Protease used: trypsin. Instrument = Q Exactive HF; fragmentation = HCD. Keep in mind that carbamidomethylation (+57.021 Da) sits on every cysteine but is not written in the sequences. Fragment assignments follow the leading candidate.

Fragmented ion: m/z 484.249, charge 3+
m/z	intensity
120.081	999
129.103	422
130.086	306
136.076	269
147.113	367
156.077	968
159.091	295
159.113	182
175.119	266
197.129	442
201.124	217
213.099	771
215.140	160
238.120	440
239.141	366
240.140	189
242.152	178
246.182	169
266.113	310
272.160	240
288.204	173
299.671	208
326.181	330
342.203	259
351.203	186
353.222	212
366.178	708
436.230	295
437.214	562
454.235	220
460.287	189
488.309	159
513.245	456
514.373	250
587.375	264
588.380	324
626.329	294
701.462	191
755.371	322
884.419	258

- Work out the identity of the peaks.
  120.08	imm(F)
156.08	y1
201.12	a2
213.10	y2
242.15	int. LQ
326.18	y3
366.18	b3
436.23	y4-H2O
437.21	y4-NH3
454.24	y4
513.25	b4
626.33	b5
755.37	b6
884.42	b7

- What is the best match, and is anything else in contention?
  DLHFLEELQLGH 99%

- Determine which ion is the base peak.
  The m/z 120.081 peak is imm(F), meaning the immonium ion of phenylalanine.

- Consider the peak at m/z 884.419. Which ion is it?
  The signal at m/z 884.419 is annotated b7: the first 7 residues (DLHFLEE), charge 1+.